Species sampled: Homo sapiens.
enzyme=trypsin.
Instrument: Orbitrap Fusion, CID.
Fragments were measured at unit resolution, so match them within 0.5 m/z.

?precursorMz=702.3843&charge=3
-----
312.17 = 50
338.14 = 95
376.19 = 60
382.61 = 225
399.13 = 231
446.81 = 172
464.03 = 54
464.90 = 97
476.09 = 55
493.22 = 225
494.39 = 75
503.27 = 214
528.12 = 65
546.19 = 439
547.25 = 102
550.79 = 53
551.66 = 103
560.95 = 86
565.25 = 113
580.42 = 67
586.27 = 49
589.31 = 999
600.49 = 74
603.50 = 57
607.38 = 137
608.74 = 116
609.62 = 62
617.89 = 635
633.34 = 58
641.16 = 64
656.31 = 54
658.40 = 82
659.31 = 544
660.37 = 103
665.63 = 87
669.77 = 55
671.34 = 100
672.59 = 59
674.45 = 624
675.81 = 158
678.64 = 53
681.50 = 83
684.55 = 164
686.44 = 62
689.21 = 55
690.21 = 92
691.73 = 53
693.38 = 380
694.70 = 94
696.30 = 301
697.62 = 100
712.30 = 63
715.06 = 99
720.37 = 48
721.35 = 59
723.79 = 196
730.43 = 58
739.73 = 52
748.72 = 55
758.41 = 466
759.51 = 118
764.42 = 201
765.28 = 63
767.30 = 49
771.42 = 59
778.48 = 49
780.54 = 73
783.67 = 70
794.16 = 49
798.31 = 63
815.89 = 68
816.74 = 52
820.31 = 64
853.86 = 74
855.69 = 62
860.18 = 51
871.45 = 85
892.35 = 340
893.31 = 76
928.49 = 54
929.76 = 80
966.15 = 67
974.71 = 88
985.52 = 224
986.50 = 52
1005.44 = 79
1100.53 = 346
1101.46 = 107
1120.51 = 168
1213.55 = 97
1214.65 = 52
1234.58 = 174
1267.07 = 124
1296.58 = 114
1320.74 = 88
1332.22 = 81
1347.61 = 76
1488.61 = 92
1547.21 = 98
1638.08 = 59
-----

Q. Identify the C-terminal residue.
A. Arginine, i.e. R.

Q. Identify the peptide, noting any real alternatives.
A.
#1 (tmt)-SFTQAQLDGGLVLFSHR - 99%

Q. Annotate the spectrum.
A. {"312.17": "y2+", "399.13": "y3+", "546.19": "y4+", "659.31": "y5+", "758.41": "y6+", "871.45": "y7+", "928.49": "y8+", "464.90": "y8++", "985.52": "y9+", "493.22": "y9++", "1100.53": "y10+", "550.79": "y10++", "1213.55": "y11+", "607.38": "y11++", "671.34": "y12++", "565.25": "b3+", "693.38": "b4+", "764.42": "b5+", "382.61": "b5++", "892.35": "b6+", "446.81": "b6++", "1005.44": "b7+", "503.27": "b7++", "1120.51": "b8+", "560.95": "b8++", "589.31": "b9++", "1234.58": "b10+", "617.89": "b10++", "1347.61": "b11+", "674.45": "b11++", "723.79": "b12++", "780.54": "b13++", "853.86": "b14++", "966.15": "b16++", "528.12": "y4-H2O+", "551.66": "b8-H2O++", "608.74": "b10-H2O++", "715.06": "b12-H2O++", "696.30": "precursor-H2O+++", "660.37": "y5+ isotope", "759.51": "y6+ isotope", "765.28": "b5+ isotope", "893.31": "b6+ isotope", "986.50": "y9+ isotope", "1101.46": "y10+ isotope", "1214.65": "y11+ isotope"}